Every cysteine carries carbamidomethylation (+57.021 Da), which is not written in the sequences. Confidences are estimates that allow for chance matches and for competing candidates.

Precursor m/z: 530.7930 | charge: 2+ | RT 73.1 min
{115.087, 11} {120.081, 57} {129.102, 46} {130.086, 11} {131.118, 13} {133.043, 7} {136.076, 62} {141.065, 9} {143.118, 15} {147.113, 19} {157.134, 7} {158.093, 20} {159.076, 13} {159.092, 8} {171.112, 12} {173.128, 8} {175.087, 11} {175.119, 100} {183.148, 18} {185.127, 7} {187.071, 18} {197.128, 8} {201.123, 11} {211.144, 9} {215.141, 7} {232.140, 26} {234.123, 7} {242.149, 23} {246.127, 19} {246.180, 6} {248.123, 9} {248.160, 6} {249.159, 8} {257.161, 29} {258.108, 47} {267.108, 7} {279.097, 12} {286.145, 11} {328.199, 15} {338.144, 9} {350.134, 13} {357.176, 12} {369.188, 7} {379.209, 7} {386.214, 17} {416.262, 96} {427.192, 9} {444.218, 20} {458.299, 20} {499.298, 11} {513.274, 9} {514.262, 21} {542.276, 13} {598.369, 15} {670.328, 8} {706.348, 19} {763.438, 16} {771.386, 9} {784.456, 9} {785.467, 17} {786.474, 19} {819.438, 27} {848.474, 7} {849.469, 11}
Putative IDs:
  YDALVIPGGR: 99%
Chemical formula: C48H77N13O14; Calculated monoisotopic mass: 1059.5713 Da; Precursor mass error: +0.1 ppm; Explained intensity: 25%; Protein: Intracellular protease/amidase/DJ-1/PfpI family (Rmet_0310, Q1LRN0); Measured neutral mass: 1059.571 Da; Residues whose order the peaks leave open: Y1-D2, P7-G8
Fragment matches: 175.119 (y1), 136.076 (Y immonium), 232.140 (y2), 158.093 (y1-NH3), 386.214 (y4), 598.369 (y6), 350.134 (b3), 279.097 (b2), 499.298 (y5), 369.188 (y4-NH3)

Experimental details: Species sampled: Cupriavidus metallidurans CH34. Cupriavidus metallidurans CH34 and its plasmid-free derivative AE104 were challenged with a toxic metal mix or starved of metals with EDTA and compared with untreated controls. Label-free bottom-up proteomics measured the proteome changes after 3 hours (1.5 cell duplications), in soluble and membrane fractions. Cleaved with trypsin. Instrument used: Orbitrap Exploris 480. Fragmentation used: HCD.